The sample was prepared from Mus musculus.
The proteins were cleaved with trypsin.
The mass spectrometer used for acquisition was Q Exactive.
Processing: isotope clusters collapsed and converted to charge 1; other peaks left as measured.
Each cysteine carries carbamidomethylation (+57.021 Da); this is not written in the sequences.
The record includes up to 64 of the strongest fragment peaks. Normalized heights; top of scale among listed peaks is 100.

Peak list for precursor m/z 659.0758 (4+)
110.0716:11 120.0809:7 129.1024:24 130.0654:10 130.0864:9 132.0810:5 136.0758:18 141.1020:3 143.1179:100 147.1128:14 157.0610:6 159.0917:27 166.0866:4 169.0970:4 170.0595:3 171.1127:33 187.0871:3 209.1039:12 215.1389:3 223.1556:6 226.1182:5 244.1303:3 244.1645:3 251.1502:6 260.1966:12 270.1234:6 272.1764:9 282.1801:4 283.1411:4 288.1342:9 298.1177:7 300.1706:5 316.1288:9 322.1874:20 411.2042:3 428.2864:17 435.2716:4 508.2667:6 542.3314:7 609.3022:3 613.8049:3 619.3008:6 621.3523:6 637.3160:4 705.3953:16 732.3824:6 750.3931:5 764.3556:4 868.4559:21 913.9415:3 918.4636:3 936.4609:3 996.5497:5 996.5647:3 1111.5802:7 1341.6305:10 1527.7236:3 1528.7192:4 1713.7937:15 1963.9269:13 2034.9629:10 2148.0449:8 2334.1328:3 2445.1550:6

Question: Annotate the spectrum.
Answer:
147.1128	y1 +K
260.1966	y2 +L
428.2864	y4 +PA
542.3314	y5 +N
705.3953	y6 +Y
868.4559	y7 +Y
996.5497	y8 +K
1111.5802	y9 +D
613.8049	y10 2+ +D
1341.6305	y11 +D
1527.7236	y12 +W
764.3556	y12 2+
1713.7937	y13 +W
913.9415	y14 2+ +I
1963.9269	y15 +H
2034.9629	y16 +A
2148.0449	y17 +L
2334.1328	y18 +W
171.1127	b2 +GL
129.1024	y1-H2O
130.0864	y1-NH3
2445.1550	y19-H2O
143.1179	a2
141.1020	int(PA-CO)
169.0970	int(PA)
209.1039	int(AH)
223.1556	int(HI-CO)
244.1303	int(DK)
251.1502	int(HI)
272.1764	int(WL-CO)
282.1801	int(PAL)
283.1411	int(NPA)
288.1342	int(EW-CO)
298.1177	int(EW-H2O)
300.1706	int(WL)
316.1288	int(EW)
322.1874	int(LAH)
435.2716	int(LAHI)
508.2667	int(WLAH)
110.0716	immonium H
136.0758	immonium Y
159.0917	immonium W
1528.7192	y12 M+1

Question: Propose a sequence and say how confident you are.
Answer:
1) GLEWLAHIWWDDDKYYNPALK - 0.99